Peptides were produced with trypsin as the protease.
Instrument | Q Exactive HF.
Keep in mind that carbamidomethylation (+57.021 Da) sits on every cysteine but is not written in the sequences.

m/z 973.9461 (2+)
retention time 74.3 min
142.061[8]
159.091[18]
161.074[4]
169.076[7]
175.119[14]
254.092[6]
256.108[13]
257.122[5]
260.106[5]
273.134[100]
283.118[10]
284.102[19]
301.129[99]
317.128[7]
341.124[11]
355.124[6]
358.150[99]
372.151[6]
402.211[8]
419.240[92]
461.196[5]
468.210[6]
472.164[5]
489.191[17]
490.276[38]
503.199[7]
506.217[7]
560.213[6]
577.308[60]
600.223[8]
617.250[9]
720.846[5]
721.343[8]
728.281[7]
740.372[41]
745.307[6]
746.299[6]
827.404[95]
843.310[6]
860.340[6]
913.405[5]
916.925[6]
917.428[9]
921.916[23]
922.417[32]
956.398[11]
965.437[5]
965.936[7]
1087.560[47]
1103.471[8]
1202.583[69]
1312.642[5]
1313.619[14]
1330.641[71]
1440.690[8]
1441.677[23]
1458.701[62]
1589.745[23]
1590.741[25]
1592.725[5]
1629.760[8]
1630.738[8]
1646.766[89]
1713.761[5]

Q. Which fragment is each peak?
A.
175.119	y1 +R
419.240	y3 +PF
490.276	y4 +A
577.308	y5 +S
740.372	y6 +Y
827.404	y7 +S
1087.560	y9 +LF
1202.583	y10 +D
1330.641	y11 +Q
1458.701	y12 +Q
1589.745	y13 +M
1646.766	y14 +G
916.925	y15++ +W
301.129	b2 +NW
358.150	b3 +G
489.191	b4 +M
617.250	b5 +Q
745.307	b6 +Q
860.340	b7 +D
402.211	y3-NH3
1312.642	y11-H2O
1313.619	y11-NH3
1440.690	y12-H2O
1441.677	y12-NH3
720.846	y12-H2O++
721.343	y12-NH3++
283.118	b2-H2O
284.102	b2-NH3
341.124	b3-NH3
472.164	b4-NH3
600.223	b5-NH3
728.281	b6-NH3
843.310	b7-NH3
956.398	b8-NH3
273.134	a2
461.196	a4
965.437	p-NH3++
257.122	internal-QQ
260.106	internal-MQ
317.128	internal-GMQ
372.151	internal-QQD
159.091	imm(W)
917.428	y15++ isotope
965.936	p-NH3++ isotope
1590.741	y13 isotope

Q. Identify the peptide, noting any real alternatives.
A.
1. NWGMQQDLFSYSAPFR [high, 99%]

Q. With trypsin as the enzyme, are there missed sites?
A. Zero missed sites.

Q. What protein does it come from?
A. Phycobiliprotein ApcE (apcE, Q55544), residues 410 to 425.